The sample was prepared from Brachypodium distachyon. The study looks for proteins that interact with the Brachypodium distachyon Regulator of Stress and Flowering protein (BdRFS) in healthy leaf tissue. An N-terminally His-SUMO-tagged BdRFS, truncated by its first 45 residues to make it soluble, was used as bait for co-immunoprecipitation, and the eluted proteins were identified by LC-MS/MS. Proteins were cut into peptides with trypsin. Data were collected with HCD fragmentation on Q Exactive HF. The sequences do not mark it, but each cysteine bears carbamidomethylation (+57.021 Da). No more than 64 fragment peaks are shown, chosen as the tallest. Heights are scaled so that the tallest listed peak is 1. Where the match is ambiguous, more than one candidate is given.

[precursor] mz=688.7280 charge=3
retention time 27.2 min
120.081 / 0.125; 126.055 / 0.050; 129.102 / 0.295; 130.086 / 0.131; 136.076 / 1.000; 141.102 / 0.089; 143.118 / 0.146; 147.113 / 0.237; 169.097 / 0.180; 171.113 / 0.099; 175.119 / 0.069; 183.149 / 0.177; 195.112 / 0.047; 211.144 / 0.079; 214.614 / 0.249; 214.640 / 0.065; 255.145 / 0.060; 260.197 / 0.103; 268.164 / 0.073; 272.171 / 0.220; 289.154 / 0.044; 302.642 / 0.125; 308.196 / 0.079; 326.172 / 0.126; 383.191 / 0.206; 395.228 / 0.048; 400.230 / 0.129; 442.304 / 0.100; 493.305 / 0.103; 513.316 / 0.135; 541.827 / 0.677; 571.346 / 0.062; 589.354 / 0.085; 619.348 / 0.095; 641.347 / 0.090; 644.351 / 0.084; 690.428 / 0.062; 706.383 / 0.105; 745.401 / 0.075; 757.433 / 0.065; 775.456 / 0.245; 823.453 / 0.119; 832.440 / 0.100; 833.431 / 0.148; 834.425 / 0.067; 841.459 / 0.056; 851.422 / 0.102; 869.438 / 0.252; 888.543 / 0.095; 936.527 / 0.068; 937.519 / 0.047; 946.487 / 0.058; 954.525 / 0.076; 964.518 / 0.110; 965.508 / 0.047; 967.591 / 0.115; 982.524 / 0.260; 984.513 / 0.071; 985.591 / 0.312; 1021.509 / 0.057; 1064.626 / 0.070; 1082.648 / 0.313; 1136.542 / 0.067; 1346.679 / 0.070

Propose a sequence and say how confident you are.
- KFETLSYLPPLSVESLLK | 0.99

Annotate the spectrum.
imm F 120.081, y(1)-H2O 129.102, y(1)-NH3 130.086, imm Y 136.076, y(1) 147.113, int LP-CO 183.149, int PP 195.112, int LP 211.144, y(2) 260.197, int LPP 308.196, int PPLS 395.228, y(4)-H2O 442.304, y(9)++ 493.305, y(10)++ 541.827, y(5)-H2O 571.346, y(5) 589.354, b(5) 619.348, b(6) 706.383, y(7) 775.456, b(7)-H2O 851.422, b(7) 869.438, y(8) 888.543, a(8) 954.525, b(8)-H2O 964.518, b(8)-NH3 965.508, y(9)-H2O 967.591, b(8) 982.524, y(9) 985.591, y(10)-H2O 1064.626, y(10) 1082.648

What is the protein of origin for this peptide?
Ribulose bisphosphate carboxylase small subunit, chloroplastic (LOC100840557, I1IIT7), residues 58 to 75; it is shared, with other genes numbering 1.